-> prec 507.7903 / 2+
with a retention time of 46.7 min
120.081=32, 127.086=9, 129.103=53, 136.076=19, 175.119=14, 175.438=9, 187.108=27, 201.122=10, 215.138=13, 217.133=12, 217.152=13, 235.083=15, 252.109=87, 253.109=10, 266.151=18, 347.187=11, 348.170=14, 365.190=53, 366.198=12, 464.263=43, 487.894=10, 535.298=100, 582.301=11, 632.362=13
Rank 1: NHIVAPPAVP
Reliability: high
Elemental formula: C47H75N13O12
Calculated mass: 1013.5658 Da
Bond coverage: 6 of 9
Measured neutral mass: 1013.566 Da
Order not fixed by the main ion series: N1-H2, P7-A8, V9-P10
Identified fragments: 215.14: y2, 235.08: b2-NH3, 252.11: b2, 266.15: int. APP, 347.19: b3-H2O, 348.17: b3-NH3, 365.19: b3, 464.26: b4, 535.30: b5, 632.36: b6

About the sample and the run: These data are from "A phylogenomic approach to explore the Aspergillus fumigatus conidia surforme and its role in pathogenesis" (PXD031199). Trypsin shaving of 1e9 conidia for 5 min at 37 C, filtered, acidified, dried; nanoLC (C18, 90 min gradient) on Q Exactive HF, Top15 DDA, positive mode. Conditions of this sample: material: conidial surface peptides (trypsin shaving); medium: potato dextrose agar. Protein digestion was performed with trypsin. Instrument = Q Exactive HF.